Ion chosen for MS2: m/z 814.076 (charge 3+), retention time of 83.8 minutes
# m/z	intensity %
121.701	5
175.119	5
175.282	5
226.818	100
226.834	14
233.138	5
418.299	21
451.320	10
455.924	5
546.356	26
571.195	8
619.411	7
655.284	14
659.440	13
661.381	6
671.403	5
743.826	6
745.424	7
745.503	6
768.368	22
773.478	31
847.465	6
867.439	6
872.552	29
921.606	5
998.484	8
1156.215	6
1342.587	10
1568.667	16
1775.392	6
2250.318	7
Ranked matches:
1. (tmtpro)-IQINVPEDNDMVLGMYER (confident, 99%)
Modified residues: a TMTpro tag on the N-terminus
Formula: C99[13C]7H171N25[15N]2O34S2
Share of listed intensity explained: 50%
Backbone bonds with an ion: 11 of 17
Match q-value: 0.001
Order not fixed by the main ion series: P6-E7, D8-D10, G14-E17
Identified fragments:
175.119  y1
418.299  b1
546.356  b2
571.195  internal PEDND
655.284  y5
659.440  b3
768.368  y6
773.478  b4
867.439  y7
872.552  b5
998.484  y8
1342.587  y11
1568.667  y13

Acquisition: The proteins had been digested by trypsin. The instrument in this experiment was Orbitrap Fusion Lumos.